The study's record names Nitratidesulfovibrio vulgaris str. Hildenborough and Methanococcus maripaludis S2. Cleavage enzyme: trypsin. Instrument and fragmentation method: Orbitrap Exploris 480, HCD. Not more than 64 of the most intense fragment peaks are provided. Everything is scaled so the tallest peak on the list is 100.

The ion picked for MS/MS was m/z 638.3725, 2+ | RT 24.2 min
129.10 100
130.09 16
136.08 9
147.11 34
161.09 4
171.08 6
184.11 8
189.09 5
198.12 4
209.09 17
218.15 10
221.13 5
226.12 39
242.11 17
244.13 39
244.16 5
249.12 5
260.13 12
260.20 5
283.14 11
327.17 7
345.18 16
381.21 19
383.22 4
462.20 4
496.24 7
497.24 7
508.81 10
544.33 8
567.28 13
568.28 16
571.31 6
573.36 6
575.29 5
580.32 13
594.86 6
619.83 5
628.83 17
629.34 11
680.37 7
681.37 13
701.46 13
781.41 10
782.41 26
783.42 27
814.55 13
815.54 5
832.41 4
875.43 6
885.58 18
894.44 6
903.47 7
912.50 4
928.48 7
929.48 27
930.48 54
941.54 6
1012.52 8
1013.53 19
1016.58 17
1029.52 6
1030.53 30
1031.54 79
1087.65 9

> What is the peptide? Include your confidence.
STAMALKEALIK (prob. 99%)

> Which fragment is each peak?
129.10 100 y(1)-H2O
130.09 16 y(1)-NH3
136.08 9 none
147.11 34 y(1)
161.09 4 a(2)
171.08 6 b(2)-H2O
184.11 8 none
189.09 5 b(2)
198.12 4 none
209.09 17 none
218.15 10 none
221.13 5 none
226.12 39 none
242.11 17 b(3)-H2O
244.13 39 none
244.16 5 none
249.12 5 none
260.13 12 b(3)
260.20 5 y(2)
283.14 11 none
327.17 7 none
345.18 16 none
381.21 19 none
383.22 4 none
462.20 4 b(5)
496.24 7 none
497.24 7 none
508.81 10 y(9)^2+
544.33 8 y(10)^2+
567.28 13 none
568.28 16 none
571.31 6 none
573.36 6 y(5)
575.29 5 b(6)
580.32 13 none
594.86 6 y(11)^2+
619.83 5 none
628.83 17 none
629.34 11 none
680.37 7 none
681.37 13 none
701.46 13 y(6)
781.41 10 none
782.41 26 none
783.42 27 none
814.55 13 y(7)
815.54 5 none
832.41 4 b(8)
875.43 6 none
885.58 18 y(8)
894.44 6 none
903.47 7 b(9)
912.50 4 none
928.48 7 none
929.48 27 none
930.48 54 none
941.54 6 none
1012.52 8 none
1013.53 19 none
1016.58 17 none
1029.52 6 none
1030.53 30 none
1031.54 79 none
1087.65 9 y(10)

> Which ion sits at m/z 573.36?
m/z 573.36 is due to y(5), that is, the last 5 residues (EALIK), charge 1+.

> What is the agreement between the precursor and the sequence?
Against the calculated m/z of 638.3707, the error is +2.8 ppm.